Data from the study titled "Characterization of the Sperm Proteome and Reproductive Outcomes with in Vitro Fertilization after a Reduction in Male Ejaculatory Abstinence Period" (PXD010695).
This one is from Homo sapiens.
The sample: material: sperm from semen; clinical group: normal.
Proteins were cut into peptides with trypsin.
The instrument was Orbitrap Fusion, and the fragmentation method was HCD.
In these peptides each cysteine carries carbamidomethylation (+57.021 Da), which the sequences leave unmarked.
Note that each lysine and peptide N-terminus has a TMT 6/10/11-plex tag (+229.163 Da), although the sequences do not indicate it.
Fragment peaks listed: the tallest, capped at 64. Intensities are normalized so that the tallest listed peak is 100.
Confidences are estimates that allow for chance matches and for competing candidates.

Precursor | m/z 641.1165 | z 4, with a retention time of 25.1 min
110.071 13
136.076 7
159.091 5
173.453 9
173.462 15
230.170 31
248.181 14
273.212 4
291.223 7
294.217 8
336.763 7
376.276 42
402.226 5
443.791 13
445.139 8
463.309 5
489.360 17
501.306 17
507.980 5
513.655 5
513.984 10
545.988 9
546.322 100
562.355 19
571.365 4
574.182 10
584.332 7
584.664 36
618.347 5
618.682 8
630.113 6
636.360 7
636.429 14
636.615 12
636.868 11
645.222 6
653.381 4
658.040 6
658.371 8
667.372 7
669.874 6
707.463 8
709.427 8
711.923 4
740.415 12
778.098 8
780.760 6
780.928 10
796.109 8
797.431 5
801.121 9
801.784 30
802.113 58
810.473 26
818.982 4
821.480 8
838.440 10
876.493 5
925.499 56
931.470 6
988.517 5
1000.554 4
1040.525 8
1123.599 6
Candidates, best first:
- KIADDKYN[+0.9840]DTFWK (0.99)
Mods: deamidation on N8 | Theoretical neutral mass: 2560.4349 Da | Mass error: +0.8 ppm | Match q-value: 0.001 | Measured neutral mass: 2560.437 Da | Stretches of unproven order: A3-D4, K6-Y7
Assignments: {"imm. Y": 136.076, "imm. W": 159.091, "whole tag": 230.170, "b1 2+": 294.217, "y1": 376.276, "b4 2+": 443.791, "b5 2+": 501.306, "b7 3+": 507.980, "b8 3+": 546.322, "y2": 562.355, "b9 3+": 584.664, "b10 3+": 618.347, "b10 3+ M+1": 618.682, "internal DKY": 636.360, "precursor-H2O 4+": 636.615, "precursor-H2O 4+ M+1": 636.868, "b11 3+": 667.372, "y3": 709.427, "y8 2+": 780.928, "y4": 810.473, "b8 2+": 818.982, "y9 2+": 838.440, "b9 2+": 876.493, "y5": 925.499, "y11 2+": 931.470, "b11 2+": 1000.554, "y6": 1040.525}